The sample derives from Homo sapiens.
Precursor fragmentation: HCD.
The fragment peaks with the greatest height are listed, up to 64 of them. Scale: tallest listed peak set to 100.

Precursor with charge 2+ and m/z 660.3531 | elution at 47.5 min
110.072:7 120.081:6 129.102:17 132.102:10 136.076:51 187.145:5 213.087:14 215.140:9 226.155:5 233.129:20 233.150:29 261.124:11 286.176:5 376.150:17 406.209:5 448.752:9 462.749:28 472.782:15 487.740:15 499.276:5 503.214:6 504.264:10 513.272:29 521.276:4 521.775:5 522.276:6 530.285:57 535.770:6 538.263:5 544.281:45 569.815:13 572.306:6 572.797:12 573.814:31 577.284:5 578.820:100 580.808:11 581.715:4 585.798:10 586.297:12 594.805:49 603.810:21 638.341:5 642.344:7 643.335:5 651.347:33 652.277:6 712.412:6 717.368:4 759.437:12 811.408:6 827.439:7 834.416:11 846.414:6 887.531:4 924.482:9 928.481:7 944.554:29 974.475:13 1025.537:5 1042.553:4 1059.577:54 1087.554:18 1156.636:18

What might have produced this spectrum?
YPDGKREQITL
Estimated confidence: confident

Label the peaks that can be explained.
y1+ 132.102; y2+ 233.150; y6+ 759.437; y7+ 887.531; y8+ 944.554; y8++ 472.782; y9+ 1059.577; y10+ 1156.636; y10++ 578.820; b2+ 261.124; b3+ 376.150; b6+ 717.368; b7+ 846.414; b8+ 974.475; b8++ 487.740; b9+ 1087.554; b9++ 544.281; b10++ 594.805; y2-H2O+ 215.140; y9-NH3+ 1042.553; y10-H2O++ 569.815; b9-NH3++ 535.770; b10-H2O++ 585.798; a2+ 233.129; precursor-H2O++ 651.347; PD internal 213.087; immonium Y 136.076; b10-H2O++ iso1 586.297

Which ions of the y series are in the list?
y1, y2, y6, y7, y8, y9 and y10.